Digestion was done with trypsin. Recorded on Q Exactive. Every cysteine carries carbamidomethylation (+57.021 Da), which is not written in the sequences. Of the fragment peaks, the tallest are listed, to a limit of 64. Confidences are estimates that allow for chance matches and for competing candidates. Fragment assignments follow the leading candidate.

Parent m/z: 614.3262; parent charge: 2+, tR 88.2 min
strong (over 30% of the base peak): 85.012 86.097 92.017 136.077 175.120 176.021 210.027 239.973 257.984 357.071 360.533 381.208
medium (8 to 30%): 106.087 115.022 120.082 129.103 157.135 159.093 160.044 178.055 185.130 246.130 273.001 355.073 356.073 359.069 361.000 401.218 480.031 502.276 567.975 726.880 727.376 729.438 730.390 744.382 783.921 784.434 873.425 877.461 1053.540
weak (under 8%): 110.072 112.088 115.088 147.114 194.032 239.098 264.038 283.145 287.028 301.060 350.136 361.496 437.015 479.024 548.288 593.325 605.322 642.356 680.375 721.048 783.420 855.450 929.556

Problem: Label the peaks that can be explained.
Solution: y(1)+ at 175.120, y(3)+ at 401.218, y(4)+ at 548.288, y(6)++ at 381.208, y(8)++ at 502.276, b(6)+ at 680.375, b(9)+ at 1053.540, y(6)-NH3+ at 744.382, y(7)-NH3+ at 873.425, prec-H2O++ at 605.322, immonium L/I at 86.097, immonium R-NH3 at 112.088, immonium F at 120.082

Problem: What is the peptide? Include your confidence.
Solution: [-17.0265]-QLLEGRFPER 90%

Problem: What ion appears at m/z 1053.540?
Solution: The peak at m/z 1053.540 belongs to b(9)+, i.e. the first 9 residues (QLLEGRFPE), charge 1+.

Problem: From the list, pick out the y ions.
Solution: y1, y3, y4, y6 and y8.